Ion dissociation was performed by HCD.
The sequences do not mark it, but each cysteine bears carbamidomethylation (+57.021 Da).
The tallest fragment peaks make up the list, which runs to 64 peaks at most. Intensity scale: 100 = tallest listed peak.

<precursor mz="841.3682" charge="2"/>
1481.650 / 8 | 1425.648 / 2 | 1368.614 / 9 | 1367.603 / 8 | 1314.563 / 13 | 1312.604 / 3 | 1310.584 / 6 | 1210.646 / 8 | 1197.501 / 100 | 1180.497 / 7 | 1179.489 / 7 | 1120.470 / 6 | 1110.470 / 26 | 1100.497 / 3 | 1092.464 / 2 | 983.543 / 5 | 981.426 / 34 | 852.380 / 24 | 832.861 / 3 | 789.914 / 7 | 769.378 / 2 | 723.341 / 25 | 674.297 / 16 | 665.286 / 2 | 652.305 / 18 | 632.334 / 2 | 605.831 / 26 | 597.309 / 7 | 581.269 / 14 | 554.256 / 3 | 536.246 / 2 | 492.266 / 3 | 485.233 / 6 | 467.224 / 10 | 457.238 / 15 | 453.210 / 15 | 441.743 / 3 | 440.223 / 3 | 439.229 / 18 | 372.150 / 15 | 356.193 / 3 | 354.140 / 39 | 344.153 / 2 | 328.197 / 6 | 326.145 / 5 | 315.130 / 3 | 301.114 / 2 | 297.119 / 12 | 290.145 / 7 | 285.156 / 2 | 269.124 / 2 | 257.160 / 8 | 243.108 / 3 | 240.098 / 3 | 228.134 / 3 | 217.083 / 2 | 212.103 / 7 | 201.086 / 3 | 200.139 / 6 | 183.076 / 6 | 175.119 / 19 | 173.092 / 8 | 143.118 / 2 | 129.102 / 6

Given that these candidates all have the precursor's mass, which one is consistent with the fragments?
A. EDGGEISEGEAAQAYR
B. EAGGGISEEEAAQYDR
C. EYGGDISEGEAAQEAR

Select B (EAGGGISEEEAAQYDR). Totals of matched b and y ions: 1 for A, 17 for B and 2 for C.

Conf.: 0.99
Peak annotations: a2 (173.092), y1 (175.119), b2-18 (183.076), b2 (201.086), SE internal (217.083), GGI internal (228.134), b3-18 (240.098), AGGG internal (243.108), GGGI internal (285.156), y2 (290.145), b4-18 (297.119), b4 (315.130), a5 (344.153), b5-18 (354.140), b5 (372.150), y3 (453.210), a6 (457.238), b6-18 (467.224), b6 (485.233), b7-18 (554.256), y4 (581.269), y5 (652.305), y6 (723.341), parent-17^2 (832.861), y7 (852.380), y8 (981.426), y9-18 (1092.464), y9 (1110.470), y10-18 (1179.489), y10-18 isotope (1180.497), y10 (1197.501), y11 (1310.584), y12 (1367.603), y12 isotope (1368.614), y14 (1481.650)